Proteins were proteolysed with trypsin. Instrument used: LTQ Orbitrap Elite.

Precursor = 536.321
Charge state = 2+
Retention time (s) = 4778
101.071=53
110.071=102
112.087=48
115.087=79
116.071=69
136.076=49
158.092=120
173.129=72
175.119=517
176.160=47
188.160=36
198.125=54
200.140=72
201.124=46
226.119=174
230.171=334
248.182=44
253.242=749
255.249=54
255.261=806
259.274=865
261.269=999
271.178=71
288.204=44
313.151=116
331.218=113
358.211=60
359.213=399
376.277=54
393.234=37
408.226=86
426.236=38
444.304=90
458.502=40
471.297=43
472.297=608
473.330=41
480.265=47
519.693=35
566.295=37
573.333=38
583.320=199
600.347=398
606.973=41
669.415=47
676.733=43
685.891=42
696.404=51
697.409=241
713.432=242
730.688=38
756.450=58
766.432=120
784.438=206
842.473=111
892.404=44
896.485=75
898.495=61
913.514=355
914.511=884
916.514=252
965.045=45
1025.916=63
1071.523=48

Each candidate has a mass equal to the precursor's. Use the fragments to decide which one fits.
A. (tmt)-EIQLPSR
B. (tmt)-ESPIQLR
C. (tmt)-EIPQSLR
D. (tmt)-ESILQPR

C. Matching the b and y ions to the spectrum gives 5 for A, 5 for B, 8 for C and 3 for D.

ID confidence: 95%
Explained peaks: 472.297 b2; 175.119 y1; 359.213 b1; 600.347 y5; 230.171 intact tag; 713.432 y6; 697.409 b4; 784.438 b5; 583.320 y5-NH3; 766.432 b5-H2O; 158.092 y1-NH3; 313.151 internal PQS; 331.218 a1; 444.304 a2; 271.178 y2-NH3; 358.211 y3-NH3; 756.450 a5; 101.071 imm. Q; 696.404 y6-NH3; 112.087 imm. R-NH3; 669.415 a4; 288.204 y2; 426.236 internal IPQS